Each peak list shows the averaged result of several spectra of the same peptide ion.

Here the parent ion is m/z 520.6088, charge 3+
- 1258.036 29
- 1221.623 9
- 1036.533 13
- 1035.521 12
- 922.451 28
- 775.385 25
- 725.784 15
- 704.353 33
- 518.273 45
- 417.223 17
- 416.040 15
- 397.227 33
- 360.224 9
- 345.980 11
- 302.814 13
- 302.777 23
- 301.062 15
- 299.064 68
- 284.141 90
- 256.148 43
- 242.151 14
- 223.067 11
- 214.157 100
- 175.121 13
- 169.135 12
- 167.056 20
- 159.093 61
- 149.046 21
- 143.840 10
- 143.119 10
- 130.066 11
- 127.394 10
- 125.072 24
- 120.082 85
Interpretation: (cam)-AIPWIFAWTQNR, 99%
Mods: carbamidomethylation on the N-terminus
Elemental formula: C75H106N20O17
Matched intensity: 66%
Protein match: Phosphoenolpyruvate carboxylase (ppc, P00864)
Species: Escherichia coli
Residues whose order the peaks leave open: A1-I2, Q10-N11
Peak annotations:
- 1258.036 29 "unknown"
- 1221.623 9 "y9"
- 1036.533 13 "y8 M+1"
- 1035.521 12 "y8"
- 922.451 28 "y7"
- 775.385 25 "y6"
- 725.784 15 "unknown"
- 704.353 33 "y5"
- 518.273 45 "y4"
- 417.223 17 "y3"
- 416.040 15 "unknown"
- 397.227 33 "internal-IPW"
- 360.224 9 "unknown"
- 345.980 11 "unknown"
- 302.814 13 "unknown"
- 302.777 23 "unknown"
- 301.062 15 "unknown"
- 299.064 68 "unknown"
- 284.141 90 "internal-PW"
- 256.148 43 "internal-PW-CO"
- 242.151 14 "b2"
- 223.067 11 "unknown"
- 214.157 100 "a2"
- 175.121 13 "y1"
- 169.135 12 "unknown"
- 167.056 20 "unknown"
- 159.093 61 "immonium W"
- 149.046 21 "unknown"
- 143.840 10 "unknown"
- 143.119 10 "unknown"
- 130.066 11 "unknown"
- 127.394 10 "unknown"
- 125.072 24 "unknown"
- 120.082 85 "immonium F"

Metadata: The origin of the sample is Escherichia coli. MS/MS fragmentation: HCD.